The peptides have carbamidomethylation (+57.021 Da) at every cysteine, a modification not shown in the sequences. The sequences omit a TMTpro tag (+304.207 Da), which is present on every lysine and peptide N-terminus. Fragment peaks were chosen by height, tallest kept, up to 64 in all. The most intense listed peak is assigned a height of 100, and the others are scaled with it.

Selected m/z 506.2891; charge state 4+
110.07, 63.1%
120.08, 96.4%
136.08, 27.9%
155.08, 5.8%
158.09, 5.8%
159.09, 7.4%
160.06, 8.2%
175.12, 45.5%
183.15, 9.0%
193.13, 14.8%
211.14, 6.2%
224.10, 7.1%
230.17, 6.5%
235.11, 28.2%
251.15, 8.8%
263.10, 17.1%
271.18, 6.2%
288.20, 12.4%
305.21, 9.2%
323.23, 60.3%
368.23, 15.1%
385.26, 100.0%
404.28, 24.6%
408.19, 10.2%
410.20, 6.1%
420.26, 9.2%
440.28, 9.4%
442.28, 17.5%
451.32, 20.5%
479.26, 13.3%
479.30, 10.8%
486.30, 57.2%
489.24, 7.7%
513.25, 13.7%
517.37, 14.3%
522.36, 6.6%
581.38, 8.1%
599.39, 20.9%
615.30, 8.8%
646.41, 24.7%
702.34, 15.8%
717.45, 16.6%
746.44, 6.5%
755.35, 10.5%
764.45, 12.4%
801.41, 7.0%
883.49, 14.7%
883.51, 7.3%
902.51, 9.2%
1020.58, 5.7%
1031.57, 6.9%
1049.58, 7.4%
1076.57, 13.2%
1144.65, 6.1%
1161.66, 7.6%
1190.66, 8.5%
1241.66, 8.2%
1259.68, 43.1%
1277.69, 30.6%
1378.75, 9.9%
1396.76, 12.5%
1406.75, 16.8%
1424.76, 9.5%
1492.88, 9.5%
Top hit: DFIHTASLSFLTPLR 0.90
Monoisotopic mass: 2021.1271 Da
Precursor error: +0.1 ppm
Bond coverage: 6 of 14
Protein: Endophilin-B2 (Sh3glb2, Q5PPJ9)
Position in protein: 131-145
Neutral mass: 2021.127 Da
Order taken from the database: D1-S7, L8-F10
Ions assigned:
110.07 → imm. H
120.08 → imm. F
158.09 → y1-NH3
175.12 → y1
183.15 → internal PL-CO
193.13 → y3++
211.14 → internal PL
235.11 → internal SF
251.15 → internal IH
271.18 → y2-NH3
288.20 → y2
305.21 → whole tag
368.23 → y3-NH3
385.26 → y3
486.30 → y4
581.38 → y5-H2O
599.39 → y5
1076.57 → b7

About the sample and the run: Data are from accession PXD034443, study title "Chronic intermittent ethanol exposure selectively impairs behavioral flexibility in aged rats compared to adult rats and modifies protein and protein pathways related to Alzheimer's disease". The sample originates from Rattus norvegicus. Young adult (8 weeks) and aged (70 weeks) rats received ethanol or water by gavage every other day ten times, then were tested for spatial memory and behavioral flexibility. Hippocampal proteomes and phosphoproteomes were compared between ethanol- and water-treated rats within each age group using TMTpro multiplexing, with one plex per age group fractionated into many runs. Recorded for this sample: material: hippocampus; time: young adult (8 weeks old at start); tmt mix: ethanol gavage and water gavage rats; fraction: 20. Digestion: trypsin. The mass spectrometer was Q Exactive HF.